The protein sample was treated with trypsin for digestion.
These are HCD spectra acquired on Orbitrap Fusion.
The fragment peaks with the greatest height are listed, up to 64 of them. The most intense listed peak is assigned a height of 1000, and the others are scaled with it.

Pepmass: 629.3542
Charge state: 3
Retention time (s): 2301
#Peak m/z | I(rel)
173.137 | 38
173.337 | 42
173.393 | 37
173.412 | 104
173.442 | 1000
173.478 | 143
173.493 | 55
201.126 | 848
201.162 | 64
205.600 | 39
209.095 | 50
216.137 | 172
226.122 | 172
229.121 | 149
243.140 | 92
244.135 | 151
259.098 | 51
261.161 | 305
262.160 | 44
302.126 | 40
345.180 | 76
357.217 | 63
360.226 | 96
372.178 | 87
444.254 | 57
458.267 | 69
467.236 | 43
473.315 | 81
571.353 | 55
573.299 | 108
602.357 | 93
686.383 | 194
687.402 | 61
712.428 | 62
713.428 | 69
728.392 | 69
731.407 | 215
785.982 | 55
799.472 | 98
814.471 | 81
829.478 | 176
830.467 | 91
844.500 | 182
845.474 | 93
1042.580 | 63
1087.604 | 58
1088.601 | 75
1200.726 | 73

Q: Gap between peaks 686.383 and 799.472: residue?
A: The separation is 113.089, consistent with leucine or isoleucine (L/I) at residue mass 113.084.

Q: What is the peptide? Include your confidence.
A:
1. DISKEIIDKLEELVNK (confident, 99%)

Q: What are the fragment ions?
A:
  201.13 a2
  229.12 b2
  244.14 y2-NH3
  261.16 y2
  345.18 internal SKE
  357.22 internal IDK
  360.23 y3
  372.18 internal LEE
  444.25 b4
  458.27 internal ISKE
  473.32 y4
  573.30 b5
  602.36 y5
  686.38 b6
  731.41 y6
  799.47 b7
  829.48 y14^2+
  844.50 y7
  1042.58 b9
  1087.60 y9
  1088.60 y9 M+1

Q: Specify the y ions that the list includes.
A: y2, y3, y4, y5, y6, y7, y9 and y14.

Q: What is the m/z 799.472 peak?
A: m/z: 799.472 | Ion: b7 | Description: the first 7 residues (DISKEII), charge 1+